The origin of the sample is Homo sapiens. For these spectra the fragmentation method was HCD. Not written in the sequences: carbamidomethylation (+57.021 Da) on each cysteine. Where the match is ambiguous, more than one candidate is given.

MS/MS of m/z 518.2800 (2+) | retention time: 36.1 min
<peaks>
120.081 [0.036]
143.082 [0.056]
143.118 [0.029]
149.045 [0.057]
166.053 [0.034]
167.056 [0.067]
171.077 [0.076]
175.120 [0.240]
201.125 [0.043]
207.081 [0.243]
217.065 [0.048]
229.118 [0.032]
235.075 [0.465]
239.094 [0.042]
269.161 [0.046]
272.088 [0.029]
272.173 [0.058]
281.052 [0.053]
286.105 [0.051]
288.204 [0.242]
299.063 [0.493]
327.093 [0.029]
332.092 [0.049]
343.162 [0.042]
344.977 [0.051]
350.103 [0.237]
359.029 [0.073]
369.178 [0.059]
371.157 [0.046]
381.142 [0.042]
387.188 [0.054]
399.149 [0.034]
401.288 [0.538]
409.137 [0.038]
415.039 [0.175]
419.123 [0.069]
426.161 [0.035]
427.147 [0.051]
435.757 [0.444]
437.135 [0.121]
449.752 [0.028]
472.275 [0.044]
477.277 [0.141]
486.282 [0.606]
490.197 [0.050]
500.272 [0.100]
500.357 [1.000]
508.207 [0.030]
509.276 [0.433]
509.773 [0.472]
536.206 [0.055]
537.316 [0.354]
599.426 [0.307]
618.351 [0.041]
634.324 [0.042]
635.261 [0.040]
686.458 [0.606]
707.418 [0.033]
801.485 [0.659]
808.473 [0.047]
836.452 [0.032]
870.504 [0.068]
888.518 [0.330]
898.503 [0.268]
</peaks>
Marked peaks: 175.120 = y1+, 288.204 = y2+, 401.288 = y3+, 500.357 = y4+, 599.426 = y5+, 686.458 = y6+, 801.485 = y7+, 888.518 = y8+, 235.075 = b2+, 350.103 = b3+, 437.135 = b4+, 536.206 = b5+, 870.504 = y8-H2O+, 435.757 = y8-H2O++, 171.077 = b2-CH4SO+, 217.065 = b2-H2O+, 286.105 = b3-CH4SO+, 332.092 = b3-H2O+, 419.123 = b4-H2O+, 207.081 = a2+, 409.137 = a4+, 508.207 = a5+, 486.282 = precursor-CH4SO++, 509.276 = precursor-H2O++, 509.773 = precursor-H2O++ iso1
Possible sequences:
1. M(+15.99)SDSVVLLR - 99%
Molecular formula: C43H78N12O15S; Calculated mass: 1034.5430 Da; Precursor error: +2.3 ppm; Share of listed intensity explained: 71%; Cleavages seen: 8 of 8; Protein: Integrin alpha-9 (ITGA9, Q13797); Protein's organism: Homo sapiens; Observed mass: 1034.545 Da